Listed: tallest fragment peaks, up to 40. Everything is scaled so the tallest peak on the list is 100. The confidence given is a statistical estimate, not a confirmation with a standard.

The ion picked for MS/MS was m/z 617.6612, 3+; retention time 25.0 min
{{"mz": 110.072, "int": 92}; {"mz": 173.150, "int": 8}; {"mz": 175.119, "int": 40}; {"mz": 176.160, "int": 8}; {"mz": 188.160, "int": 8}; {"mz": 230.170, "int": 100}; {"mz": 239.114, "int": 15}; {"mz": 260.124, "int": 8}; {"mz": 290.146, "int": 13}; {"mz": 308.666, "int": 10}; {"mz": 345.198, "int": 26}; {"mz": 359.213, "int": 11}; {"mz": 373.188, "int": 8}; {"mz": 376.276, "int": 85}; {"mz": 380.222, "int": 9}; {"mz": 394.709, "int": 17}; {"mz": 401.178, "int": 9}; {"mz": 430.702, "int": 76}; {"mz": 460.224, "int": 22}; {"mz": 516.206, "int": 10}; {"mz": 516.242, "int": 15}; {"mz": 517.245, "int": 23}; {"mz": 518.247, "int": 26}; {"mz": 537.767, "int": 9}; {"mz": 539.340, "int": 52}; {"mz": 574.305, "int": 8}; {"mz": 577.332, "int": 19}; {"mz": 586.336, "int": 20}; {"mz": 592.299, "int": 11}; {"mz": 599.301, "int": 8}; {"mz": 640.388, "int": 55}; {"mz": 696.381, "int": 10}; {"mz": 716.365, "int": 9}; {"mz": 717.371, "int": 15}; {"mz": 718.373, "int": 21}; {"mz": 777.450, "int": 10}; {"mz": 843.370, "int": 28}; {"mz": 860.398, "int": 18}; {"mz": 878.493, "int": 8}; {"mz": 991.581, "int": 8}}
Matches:
- (tmt)-DDREDITHTYK(tmt) | almost certain
Elemental formula: C74[13C]8H129N19[15N]2O27
Calculated monoisotopic mass: 1849.9576 Da
Matched intensity: 71%
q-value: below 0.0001
Order taken from the database: none
Ion assignments:
mz,ion
110.07,Imm-H
230.17,cleaved tag
239.11,internal-TH
308.67,b3(2+)
345.20,b1
373.19,b4(2+)
376.28,y1
380.22,y4-18(2+)
401.18,internal-DRE
430.70,b5(2+)
460.22,b2
516.21,internal-DRED
537.77,b7(2+)
539.34,y2
599.30,b3-17
640.39,y3
696.38,y9(2+)
777.45,y4
843.37,b5-17
860.40,b5
878.49,y5
991.58,y6

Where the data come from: The sample was prepared from Mus musculus. The sample: material: skeletal muscle. The sample was digested using trypsin. Instrument of acquisition: Q Exactive HF.